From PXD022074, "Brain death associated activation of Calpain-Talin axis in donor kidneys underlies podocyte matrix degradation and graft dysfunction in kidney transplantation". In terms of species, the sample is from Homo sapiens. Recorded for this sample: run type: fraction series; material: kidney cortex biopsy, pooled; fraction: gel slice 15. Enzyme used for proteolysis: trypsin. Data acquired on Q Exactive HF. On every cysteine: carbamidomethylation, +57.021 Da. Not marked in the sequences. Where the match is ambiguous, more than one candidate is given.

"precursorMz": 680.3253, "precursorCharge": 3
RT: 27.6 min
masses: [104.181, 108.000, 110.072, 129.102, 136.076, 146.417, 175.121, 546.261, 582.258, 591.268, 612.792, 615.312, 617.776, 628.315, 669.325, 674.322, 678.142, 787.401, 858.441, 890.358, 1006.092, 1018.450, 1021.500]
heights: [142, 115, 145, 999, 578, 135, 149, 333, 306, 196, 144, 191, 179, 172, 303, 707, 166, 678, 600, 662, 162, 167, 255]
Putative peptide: ISREECDKYALQS(fo)QQR (prob. 85%); else none of these (prob. 15%)
Modified residues: formylation on S13; Explained intensity: 67%; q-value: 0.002; Protein: 3-ketoacyl-CoA thiolase, mitochondrial (ACAA2, P42765); Residues: 174-189; Protein's organism: Homo sapiens; Measured neutral mass: 2037.954 Da
Matched peaks: [(136.076, "imm. Y"), (175.121, "y_1"), (546.261, "y_4"), (582.258, "b_9-H2O++"), (591.268, "b_9++"), (615.312, "b_5"), (617.776, "b_10-H2O++"), (674.322, "y_5"), (787.401, "y_6"), (858.441, "y_7"), (890.358, "b_7"), (1018.450, "b_8"), (1021.500, "y_8")]